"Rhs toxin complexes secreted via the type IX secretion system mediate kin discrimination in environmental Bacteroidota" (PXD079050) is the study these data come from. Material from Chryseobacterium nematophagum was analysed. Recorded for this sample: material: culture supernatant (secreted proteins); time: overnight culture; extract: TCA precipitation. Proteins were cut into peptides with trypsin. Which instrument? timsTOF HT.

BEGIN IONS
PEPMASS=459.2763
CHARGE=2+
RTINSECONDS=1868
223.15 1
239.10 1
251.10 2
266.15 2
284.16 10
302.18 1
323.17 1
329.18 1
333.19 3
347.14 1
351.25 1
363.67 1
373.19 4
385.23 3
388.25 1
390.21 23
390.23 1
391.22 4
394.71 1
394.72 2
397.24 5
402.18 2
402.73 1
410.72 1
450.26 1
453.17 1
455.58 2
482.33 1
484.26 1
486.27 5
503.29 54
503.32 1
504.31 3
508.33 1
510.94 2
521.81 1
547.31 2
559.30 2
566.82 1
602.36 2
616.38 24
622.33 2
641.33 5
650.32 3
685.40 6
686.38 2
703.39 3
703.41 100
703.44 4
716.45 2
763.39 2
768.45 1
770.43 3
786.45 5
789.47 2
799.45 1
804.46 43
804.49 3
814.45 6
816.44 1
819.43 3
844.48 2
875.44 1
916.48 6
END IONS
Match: LTSILGGTR (prob. 99%)
Mods: none
Monoisotopic mass: 916.5342 Da
Mass error: +4.2 ppm
Matched intensity: 74%
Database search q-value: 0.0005
From protein: Cyanophycinase (D1631_11810, A0A3M7TK37)
Position in protein: 120-128
Observed mass: 916.538 Da
Residues whose order the peaks leave open: G7-R9
Explained peaks:
y3	333.19
y4	390.21
y5	503.29
y6	616.38
y7	703.41
y8	804.46
y8^2+	402.73
y4-17	373.19
y5-17	486.27
y7-18	685.40
y7-17	686.38
y8-18	786.45
b3-18	284.16
b4-18	397.24
internal-LGGT	329.18